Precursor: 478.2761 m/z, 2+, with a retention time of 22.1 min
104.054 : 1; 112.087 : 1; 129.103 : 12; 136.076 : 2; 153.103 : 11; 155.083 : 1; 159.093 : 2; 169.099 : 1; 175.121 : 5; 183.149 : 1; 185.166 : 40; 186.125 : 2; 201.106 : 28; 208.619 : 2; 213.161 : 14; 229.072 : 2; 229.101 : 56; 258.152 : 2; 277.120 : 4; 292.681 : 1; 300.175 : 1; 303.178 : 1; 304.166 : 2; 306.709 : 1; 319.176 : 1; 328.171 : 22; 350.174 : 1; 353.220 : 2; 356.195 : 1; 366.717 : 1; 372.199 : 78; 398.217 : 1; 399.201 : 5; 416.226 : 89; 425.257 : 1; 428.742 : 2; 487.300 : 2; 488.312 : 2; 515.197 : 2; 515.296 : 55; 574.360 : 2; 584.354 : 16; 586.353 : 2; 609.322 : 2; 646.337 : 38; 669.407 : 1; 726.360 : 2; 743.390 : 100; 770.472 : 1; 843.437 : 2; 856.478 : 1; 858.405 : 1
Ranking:
* VLPMVPSGR (99%)
Modified residues: none
Elemental formula: C42H74N12O11S
Theoretical neutral mass: 954.5321 Da
Error: +5.8 ppm
Share of listed intensity explained: 86%
Bonds covered: 7 of 8
Ion assignments:
104.054 : 1 M immonium; 112.087 : 1 R-NH3 immonium; 129.103 : 12 n/a; 136.076 : 2 n/a; 153.103 : 11 n/a; 155.083 : 1 n/a; 159.093 : 2 n/a; 169.099 : 1 n/a; 175.121 : 5 y1; 183.149 : 1 n/a; 185.166 : 40 a2; 186.125 : 2 n/a; 201.106 : 28 PM-CO internal; 208.619 : 2 y4^2+; 213.161 : 14 b2; 229.072 : 2 n/a; 229.101 : 56 PM internal; 258.152 : 2 y5^2+; 277.120 : 4 n/a; 292.681 : 1 n/a; 300.175 : 1 n/a; 303.178 : 1 n/a; 304.166 : 2 n/a; 306.709 : 1 n/a; 319.176 : 1 y3; 328.171 : 22 PMV internal; 350.174 : 1 n/a; 353.220 : 2 n/a; 356.195 : 1 n/a; 366.717 : 1 n/a; 372.199 : 78 y7^2+; 398.217 : 1 y4-H2O; 399.201 : 5 y4-NH3; 416.226 : 89 y4; 425.257 : 1 n/a; 428.742 : 2 y8^2+; 487.300 : 2 n/a; 488.312 : 2 n/a; 515.197 : 2 n/a; 515.296 : 55 y5; 574.360 : 2 n/a; 584.354 : 16 n/a; 586.353 : 2 n/a; 609.322 : 2 n/a; 646.337 : 38 y6; 669.407 : 1 n/a; 726.360 : 2 y7-NH3; 743.390 : 100 y7; 770.472 : 1 n/a; 843.437 : 2 n/a; 856.478 : 1 y8; 858.405 : 1 n/a

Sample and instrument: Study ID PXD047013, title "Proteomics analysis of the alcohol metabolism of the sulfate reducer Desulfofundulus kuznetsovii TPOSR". Derived from Desulfofundulus sp. TPOSR. Conditions of this sample: strain: TPOSR (DSM 110707); genome: GCF_011393055.1; material: cells; treatment: lactate (20 mM) as electron donor; time: mid-exponential phase. The enzyme used for digestion was trypsin. Fragmentation: HCD; instrument: Orbitrap Exploris 480.